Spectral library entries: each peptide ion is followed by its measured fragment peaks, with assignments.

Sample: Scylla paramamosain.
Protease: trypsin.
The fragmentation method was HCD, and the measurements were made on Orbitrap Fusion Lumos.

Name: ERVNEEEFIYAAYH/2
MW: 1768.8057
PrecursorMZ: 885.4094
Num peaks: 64
102.055 4 a_1
110.071 63 imm(H)
112.087 3 imm(R-NH3)
120.081 17 imm(F)
127.087 6
129.102 7
136.076 50 imm(Y)
156.077 100 y_1
158.092 2
159.092 4
166.061 2
172.054 3
175.119 11
178.304 10
187.071 4
200.049 4
201.123 3
207.113 5 YA-CO internal
214.119 2 VN internal
226.119 2
235.107 6 YA internal
244.093 5 NE internal
251.114 5
259.092 3 EE internal
269.124 10 b_2-NH3
273.135 3
286.151 5 b_2
290.150 2
301.129 11 y_2-H2O
303.178 4
319.140 17 y_2
373.135 4 NEE internal
390.177 3 y_3
402.246 6
443.698 3 b_7^2
461.214 3 y_4
482.236 3 b_4-NH3
499.262 3 b_4
502.177 3 NEEE internal
593.268 2
600.309 6 a_5
611.278 3 b_5-NH3
628.304 7 b_5
729.351 4 a_6
740.320 5 b_6-NH3
757.347 12 b_6
858.394 10
868.379 3 b_7-H2O
869.363 5 b_7-NH3
1005.462 17 a_8
1015.448 3 b_8-H2O
1016.432 3 b_8-NH3
1033.458 38 b_8
1100.536 3
1118.547 26 a_9
1146.542 23 b_9
1281.610 16 a_10
1309.604 7 b_10
1352.647 19 a_11
1380.641 9 b_11
1405.675 3
1423.684 24 a_12
1451.680 5 b_12
1586.748 20
Reliability: very high